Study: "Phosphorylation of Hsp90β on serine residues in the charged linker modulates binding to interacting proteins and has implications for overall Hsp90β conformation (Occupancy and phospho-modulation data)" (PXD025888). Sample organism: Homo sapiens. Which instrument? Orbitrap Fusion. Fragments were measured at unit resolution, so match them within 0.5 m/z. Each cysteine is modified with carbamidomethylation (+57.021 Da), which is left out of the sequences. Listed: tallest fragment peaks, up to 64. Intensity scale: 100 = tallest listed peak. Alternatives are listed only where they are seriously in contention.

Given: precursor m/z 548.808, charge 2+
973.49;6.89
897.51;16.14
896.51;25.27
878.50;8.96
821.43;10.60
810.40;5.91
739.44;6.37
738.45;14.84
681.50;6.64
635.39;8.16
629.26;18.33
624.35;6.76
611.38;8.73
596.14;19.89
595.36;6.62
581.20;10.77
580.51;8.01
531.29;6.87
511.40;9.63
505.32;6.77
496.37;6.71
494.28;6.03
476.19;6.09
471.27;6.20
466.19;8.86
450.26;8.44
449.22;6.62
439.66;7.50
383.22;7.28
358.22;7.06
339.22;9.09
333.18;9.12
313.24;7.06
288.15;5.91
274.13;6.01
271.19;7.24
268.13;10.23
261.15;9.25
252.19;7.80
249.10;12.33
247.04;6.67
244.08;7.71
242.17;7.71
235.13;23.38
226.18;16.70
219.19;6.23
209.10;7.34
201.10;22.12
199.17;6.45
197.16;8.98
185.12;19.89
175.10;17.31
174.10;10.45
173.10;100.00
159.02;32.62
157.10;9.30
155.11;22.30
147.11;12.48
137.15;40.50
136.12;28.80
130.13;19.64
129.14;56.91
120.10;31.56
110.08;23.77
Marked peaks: 155.11 -> y1 +K(+8), 268.13 -> y2 +L, 383.22 -> y3 +D, 511.40 -> y4 +Q, 624.35 -> y5 +I, 681.50 -> y6 +G, 738.45 -> y7 +G, 896.51 -> y9 +GT, 505.32 -> y10²⁺ +I, 201.10 -> b2 +SI, 137.15 -> y1-H2O, 494.28 -> y4-NH3, 821.43 -> y8-H2O, 878.50 -> y9-H2O, 173.10 -> a2, 739.44 -> y7+i, 897.51 -> y9+i
Proposed sequence: SIGTGGIQDLK(+8)
Reliability: near certain, 99%
Mods: a heavy SILAC label on K11 | Formula: C40[13C]6H81N11[15N]2O17 | Cleavages seen: 9 of 10 | Protein's organism: Homo sapiens | Observed mass: 1095.601 Da